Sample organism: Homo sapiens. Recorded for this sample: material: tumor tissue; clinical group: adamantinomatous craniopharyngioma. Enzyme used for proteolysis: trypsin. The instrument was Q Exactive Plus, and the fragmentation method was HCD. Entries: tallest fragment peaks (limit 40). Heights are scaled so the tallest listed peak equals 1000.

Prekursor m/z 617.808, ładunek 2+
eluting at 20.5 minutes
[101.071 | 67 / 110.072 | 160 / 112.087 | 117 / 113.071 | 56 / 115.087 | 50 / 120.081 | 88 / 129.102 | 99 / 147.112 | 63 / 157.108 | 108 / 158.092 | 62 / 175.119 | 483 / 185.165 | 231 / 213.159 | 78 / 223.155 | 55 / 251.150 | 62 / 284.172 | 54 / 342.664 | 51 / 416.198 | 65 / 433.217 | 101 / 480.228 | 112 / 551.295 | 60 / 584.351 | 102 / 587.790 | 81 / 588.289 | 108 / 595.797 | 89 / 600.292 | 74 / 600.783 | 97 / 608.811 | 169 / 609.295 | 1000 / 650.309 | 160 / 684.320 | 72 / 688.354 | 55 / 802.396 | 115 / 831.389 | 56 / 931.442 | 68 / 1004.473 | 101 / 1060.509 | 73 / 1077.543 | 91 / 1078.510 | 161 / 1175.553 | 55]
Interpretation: RFENHFQTR, 99%
Modifications: none
Theoretical neutral mass: 1233.6003 Da
Cleavages seen: 8 of 8
Protein match: DnaJ homolog subfamily B member 9 (DNAJB9, Q9UBS3)
Protein positions: 136-144
Species: Homo sapiens
Precursor neutral mass: 1233.601 Da
Stretches of unproven order: none
Matched peaks:
175.119 y1+
551.295 y4+
688.354 y5+
802.396 y6+
931.442 y7+
1078.510 y8+
433.217 b3+
684.320 b5+
342.664 b5++
831.389 b6+
416.198 b6++
480.228 b7++
1060.509 b8+
157.108 y1-H2O+
158.092 y1-NH3+
609.295 precursor-NH3++
101.071 Q immonium
110.072 H immonium
112.087 R-NH3 immonium
120.081 F immonium